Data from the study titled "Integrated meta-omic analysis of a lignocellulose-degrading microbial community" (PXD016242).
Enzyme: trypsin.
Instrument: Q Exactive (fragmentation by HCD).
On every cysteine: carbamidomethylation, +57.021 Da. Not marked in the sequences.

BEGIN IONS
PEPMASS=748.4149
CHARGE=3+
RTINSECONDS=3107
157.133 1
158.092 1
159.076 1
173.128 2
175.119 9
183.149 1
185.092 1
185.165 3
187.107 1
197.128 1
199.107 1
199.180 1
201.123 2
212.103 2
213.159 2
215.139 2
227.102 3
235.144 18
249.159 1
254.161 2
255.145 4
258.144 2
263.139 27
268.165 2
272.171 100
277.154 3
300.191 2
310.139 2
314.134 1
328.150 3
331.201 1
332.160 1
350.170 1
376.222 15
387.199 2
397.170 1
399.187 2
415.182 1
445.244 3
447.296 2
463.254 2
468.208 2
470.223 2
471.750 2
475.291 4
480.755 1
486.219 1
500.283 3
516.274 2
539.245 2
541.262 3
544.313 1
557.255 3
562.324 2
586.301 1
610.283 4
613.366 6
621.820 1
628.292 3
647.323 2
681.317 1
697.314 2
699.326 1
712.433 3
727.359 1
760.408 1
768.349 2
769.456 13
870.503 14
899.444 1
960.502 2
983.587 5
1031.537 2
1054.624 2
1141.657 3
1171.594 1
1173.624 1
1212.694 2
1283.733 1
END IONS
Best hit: VYLVSPETAAASAITGVLIDPR
Estimated confidence: 99%
PTMs: none
Molecular formula: C101H167N25O32
Mass error: +0.9 ppm
Share of listed intensity explained: 84%
Cleavages seen: 17 of 21
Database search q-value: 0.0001
Measured neutral mass: 2242.223 Da
Order not fixed by the main ion series: V1-Y2, P6-A9
Fragment matches:
y1 175.119
y2 272.171
y3 387.199
y4 500.283
y5 613.366
y6 712.433
y7 769.456
y8 870.503
y9 983.587
y10 1054.624
y11 1141.657
y12 1212.694
y13 1283.733
b2 263.139
b3 376.222
b4 475.291
b5 562.324
b9 960.502
b10 1031.537
y1-NH3 158.092
y2-H2O 254.161
y2-NH3 255.145
b5-H2O 544.313
b12-H2O 1171.594
a2 235.144
a4 447.296
int AS 159.076
int SP 185.092
int LV-CO 185.165
int VS 187.107
int IT-H2O 197.128
int PE-CO 199.107
int LV 213.159
int IT 215.139
int PE 227.102
int YL-CO 249.159
int TGV 258.144
int YL 277.154
int LVS 300.191
int PET-H2O 310.139
int SPE 314.134
int PET 328.150
int PETA 399.187
int SPET 415.182
int YLVS 463.254
int PETAA 470.223
int PETAAA 541.262